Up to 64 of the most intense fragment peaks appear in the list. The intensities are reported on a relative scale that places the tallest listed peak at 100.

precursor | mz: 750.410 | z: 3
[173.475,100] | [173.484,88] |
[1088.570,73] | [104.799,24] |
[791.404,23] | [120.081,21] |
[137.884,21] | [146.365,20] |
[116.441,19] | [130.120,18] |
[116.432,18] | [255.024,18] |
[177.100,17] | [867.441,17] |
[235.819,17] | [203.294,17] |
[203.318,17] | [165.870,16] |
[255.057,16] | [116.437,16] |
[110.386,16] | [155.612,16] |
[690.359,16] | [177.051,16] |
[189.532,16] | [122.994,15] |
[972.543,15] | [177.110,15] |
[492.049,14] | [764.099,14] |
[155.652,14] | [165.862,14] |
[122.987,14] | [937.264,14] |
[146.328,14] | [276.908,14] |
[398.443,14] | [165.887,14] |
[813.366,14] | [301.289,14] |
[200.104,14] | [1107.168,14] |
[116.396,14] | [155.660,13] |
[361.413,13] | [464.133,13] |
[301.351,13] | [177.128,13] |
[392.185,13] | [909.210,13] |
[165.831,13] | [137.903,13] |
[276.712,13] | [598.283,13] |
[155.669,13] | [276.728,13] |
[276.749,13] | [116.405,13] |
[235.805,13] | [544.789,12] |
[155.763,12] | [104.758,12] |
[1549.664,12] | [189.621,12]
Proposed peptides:
1. AQLTVATSYLLPSITGQGSSVR 60%
Observed mass: 2248.208 Da
Annotated peaks:
[173.475,100] [?] | [173.484,88] [?] |
[1088.570,73] [y11] | [104.799,24] [?] |
[791.404,23] [y8] | [120.081,21] [?] |
[137.884,21] [?] | [146.365,20] [?] |
[116.441,19] [?] | [130.120,18] [?] |
[116.432,18] [?] | [255.024,18] [?] |
[177.100,17] [?] | [867.441,17] [?] |
[235.819,17] [?] | [203.294,17] [?] |
[203.318,17] [?] | [165.870,16] [?] |
[255.057,16] [?] | [116.437,16] [?] |
[110.386,16] [?] | [155.612,16] [?] |
[690.359,16] [y7] | [177.051,16] [?] |
[189.532,16] [?] | [122.994,15] [?] |
[972.543,15] [?] | [177.110,15] [?] |
[492.049,14] [?] | [764.099,14] [?] |
[155.652,14] [?] | [165.862,14] [?] |
[122.987,14] [?] | [937.264,14] [?] |
[146.328,14] [?] | [276.908,14] [?] |
[398.443,14] [?] | [165.887,14] [?] |
[813.366,14] [?] | [301.289,14] [?] |
[200.104,14] [b2] | [1107.168,14] [?] |
[116.396,14] [?] | [155.660,13] [?] |
[361.413,13] [?] | [464.133,13] [?] |
[301.351,13] [?] | [177.128,13] [?] |
[392.185,13] [?] | [909.210,13] [?] |
[165.831,13] [?] | [137.903,13] [?] |
[276.712,13] [?] | [598.283,13] [?] |
[155.669,13] [?] | [276.728,13] [?] |
[276.749,13] [?] | [116.405,13] [?] |
[235.805,13] [?] | [544.789,12] [y11^2+] |
[155.763,12] [?] | [104.758,12] [?] |
[1549.664,12] [?] | [189.621,12] [?]

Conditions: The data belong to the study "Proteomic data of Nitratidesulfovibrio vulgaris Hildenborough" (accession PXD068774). Origin (species): Nitratidesulfovibrio vulgaris str. Hildenborough. Conditions of this sample: strain: Hildenborough DSM 644; material: whole cell pellet; treatment: no sulfamethoxazole; dose: 0 µM; medium: hydrogen, acetate, sulfate; time: day 31, late stationary phase; extract: tryptic digest of crude extract. Enzymatic digestion was performed using trypsin. Fragmentation was carried out by HCD, with Orbitrap Fusion as the instrument.